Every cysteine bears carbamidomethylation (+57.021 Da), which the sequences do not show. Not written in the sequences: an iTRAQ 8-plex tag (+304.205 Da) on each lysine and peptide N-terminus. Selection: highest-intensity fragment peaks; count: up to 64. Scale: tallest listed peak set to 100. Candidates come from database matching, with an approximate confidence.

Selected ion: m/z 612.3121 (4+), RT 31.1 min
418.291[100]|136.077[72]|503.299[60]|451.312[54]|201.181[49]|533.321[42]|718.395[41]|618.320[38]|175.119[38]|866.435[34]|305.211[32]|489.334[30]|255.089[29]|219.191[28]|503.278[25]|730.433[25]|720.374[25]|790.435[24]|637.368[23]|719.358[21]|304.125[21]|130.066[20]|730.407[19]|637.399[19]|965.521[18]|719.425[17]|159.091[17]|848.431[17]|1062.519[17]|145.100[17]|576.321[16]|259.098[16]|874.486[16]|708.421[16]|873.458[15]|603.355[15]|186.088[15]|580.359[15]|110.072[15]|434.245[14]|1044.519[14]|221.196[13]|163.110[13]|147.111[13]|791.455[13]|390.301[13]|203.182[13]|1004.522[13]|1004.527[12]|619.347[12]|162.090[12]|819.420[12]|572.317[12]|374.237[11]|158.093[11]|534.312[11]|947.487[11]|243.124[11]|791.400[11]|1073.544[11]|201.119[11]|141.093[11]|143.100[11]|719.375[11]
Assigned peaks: immonium Y (136.077), y1-NH3 (158.093), y1 (175.119), whole tag (305.211), a1 (390.301), b1 (418.291), b2 (489.334), y4 (503.299), y5 (618.320), b4 (718.395), y6 (719.375), y7-H2O (848.431), y7 (866.435), y8-H2O (947.487), y8 (965.521), b7 (1004.527), b8-NH3 (1044.519)
Shortlist:
1) IANDTNAGLGSYVFTN[+0.9840]SIQR | high
Modifications: deamidation on N16; Matched intensity: 39%; Backbone bonds with an ion: 10 of 19; Protein: Succinate-semialdehyde dehydrogenase (Ahy_A07g035935, A0A445CEU3); Location: 459-478; Taxon: Arachis hypogaea; Measured neutral mass: 2445.219 Da; Order not shown by the fragments: N3-D4, T5-A7, G8-Y12, S17-Q19

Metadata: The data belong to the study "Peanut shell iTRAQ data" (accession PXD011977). The origin of the sample is Arachis hypogaea. The sample: run type: fraction series; material: shell; extract: high-pH reversed-phase peptide fraction; itraq channels: mixed treatment conditions. Digestion was done with trypsin. The mass spectrometer used for acquisition was TripleTOF 5600.